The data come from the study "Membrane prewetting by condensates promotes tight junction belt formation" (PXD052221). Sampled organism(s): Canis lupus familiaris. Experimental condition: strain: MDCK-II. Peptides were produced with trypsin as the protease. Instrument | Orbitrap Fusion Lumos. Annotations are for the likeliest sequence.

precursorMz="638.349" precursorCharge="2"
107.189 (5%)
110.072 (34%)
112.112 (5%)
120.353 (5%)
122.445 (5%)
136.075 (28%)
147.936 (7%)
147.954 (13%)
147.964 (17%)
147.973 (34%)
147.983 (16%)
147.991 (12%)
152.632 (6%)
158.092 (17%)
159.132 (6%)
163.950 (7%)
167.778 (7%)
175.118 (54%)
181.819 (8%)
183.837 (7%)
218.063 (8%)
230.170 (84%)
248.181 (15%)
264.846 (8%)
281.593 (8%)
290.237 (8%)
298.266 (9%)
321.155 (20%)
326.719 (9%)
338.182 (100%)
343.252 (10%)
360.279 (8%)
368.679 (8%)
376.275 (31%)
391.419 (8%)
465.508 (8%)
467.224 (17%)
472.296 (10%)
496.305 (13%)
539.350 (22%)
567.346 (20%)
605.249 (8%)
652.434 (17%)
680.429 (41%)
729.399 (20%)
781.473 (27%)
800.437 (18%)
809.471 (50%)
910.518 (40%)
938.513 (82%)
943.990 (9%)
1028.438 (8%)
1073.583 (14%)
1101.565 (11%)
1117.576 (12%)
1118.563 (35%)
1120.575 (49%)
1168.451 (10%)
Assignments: 175.118 [y1+ +R], 338.182 [y2+ +Y], 467.224 [y3+ +E], 343.252 [b1+ +[+229.1629]-I], 496.305 [b2+ +H[+15.9949]], 567.346 [b3+ +A], 680.429 [b4+ +L], 809.471 [b5+ +E], 938.513 [b6+ +E], 1101.565 [b7+ +Y], 158.092 [y1-NH3+], 321.155 [y2-NH3+], 539.350 [a3+], 652.434 [a4+], 781.473 [a5+], 910.518 [a6+], 1073.583 [a7+], 110.072 [H immonium], 136.075 [Y immonium], 230.170 [whole tag]
Peptide matches:
1. [+229.1629]-IH[+15.9949]ALEEYR 90%
Modifications: a TMT 6/10/11-plex tag on the N-terminus and oxidation on H2; Monoisotopic mass: 1274.6822 Da; Bond coverage: 7 of 7; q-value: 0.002; Residues the ladder does not order: none